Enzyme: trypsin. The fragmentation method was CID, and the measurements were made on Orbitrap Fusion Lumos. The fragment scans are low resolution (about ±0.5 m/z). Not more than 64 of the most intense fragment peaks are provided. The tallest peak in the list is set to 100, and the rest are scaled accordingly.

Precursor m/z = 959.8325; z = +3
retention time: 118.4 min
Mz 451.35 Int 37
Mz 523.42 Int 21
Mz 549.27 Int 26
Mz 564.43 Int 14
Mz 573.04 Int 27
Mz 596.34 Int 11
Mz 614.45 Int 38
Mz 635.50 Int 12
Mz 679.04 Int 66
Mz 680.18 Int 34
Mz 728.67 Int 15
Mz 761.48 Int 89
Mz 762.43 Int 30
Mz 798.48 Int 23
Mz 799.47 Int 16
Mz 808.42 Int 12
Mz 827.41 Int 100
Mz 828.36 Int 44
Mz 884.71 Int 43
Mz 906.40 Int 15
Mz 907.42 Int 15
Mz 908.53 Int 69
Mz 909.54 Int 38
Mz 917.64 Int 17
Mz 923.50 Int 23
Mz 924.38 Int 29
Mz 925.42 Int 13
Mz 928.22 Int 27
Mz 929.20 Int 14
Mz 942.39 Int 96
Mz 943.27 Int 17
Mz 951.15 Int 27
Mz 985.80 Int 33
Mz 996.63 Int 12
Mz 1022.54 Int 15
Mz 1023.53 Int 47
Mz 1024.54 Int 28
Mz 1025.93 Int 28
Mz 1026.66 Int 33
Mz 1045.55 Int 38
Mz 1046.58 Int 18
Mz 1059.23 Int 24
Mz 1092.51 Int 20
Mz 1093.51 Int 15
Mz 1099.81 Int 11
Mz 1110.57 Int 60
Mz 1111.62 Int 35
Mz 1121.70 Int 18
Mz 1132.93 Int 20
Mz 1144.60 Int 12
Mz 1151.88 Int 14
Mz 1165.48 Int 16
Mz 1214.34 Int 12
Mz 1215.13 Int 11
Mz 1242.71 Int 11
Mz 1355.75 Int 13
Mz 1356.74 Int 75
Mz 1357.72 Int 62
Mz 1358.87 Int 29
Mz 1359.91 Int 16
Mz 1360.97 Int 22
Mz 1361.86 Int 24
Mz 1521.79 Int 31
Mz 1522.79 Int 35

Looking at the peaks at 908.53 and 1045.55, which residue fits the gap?
With a residue mass of 137.06, histidine (H) matches the gap of 137.02.

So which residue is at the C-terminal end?
It is lysine (K).

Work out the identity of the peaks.
451.35,y1
614.45,y2
761.48,y3
908.53,y4
1045.55,y5
523.42,y5++
1144.60,y6
573.04,y6++
1356.74,y8
679.04,y8++
728.67,y9++
884.71,y12++
928.22,y13++
1025.93,y15++
1099.81,y16++
1165.48,y17++
549.27,b2
827.41,b4
924.38,b5
1023.53,b6
1110.57,b7
1521.79,b11
985.80,b15++
1059.23,b16++
1132.93,b17++
1214.34,b18++
596.34,y2-H2O
1242.71,y7-NH3
906.40,b5-H2O
1092.51,b7-H2O
762.43,y3 iso1
828.36,b4 iso1
909.54,y4 iso1
925.42,b5 iso1
1024.54,b6 iso1
1046.58,y5 iso1
1093.51,b7-H2O iso1
1111.62,b7 iso1
1357.72,y8 iso1
1522.79,b11 iso1

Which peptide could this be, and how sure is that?
[TMTpro]-EDMFPVSPSQVPDVHFFYK[TMTpro], probability 99%

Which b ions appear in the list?
b2, b4, b5, b6, b7, b11, b15, b16, b17 and b18.

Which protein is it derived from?
Similar to RIKEN cDNA 9330182L06 (Predicted), isoform CRA_a (Elapor2, A6K224), residues 799 to 817.

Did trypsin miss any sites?
None were missed.

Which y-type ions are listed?
y1, y2, y3, y4, y5, y6, y8, y9, y12, y13, y15, y16 and y17.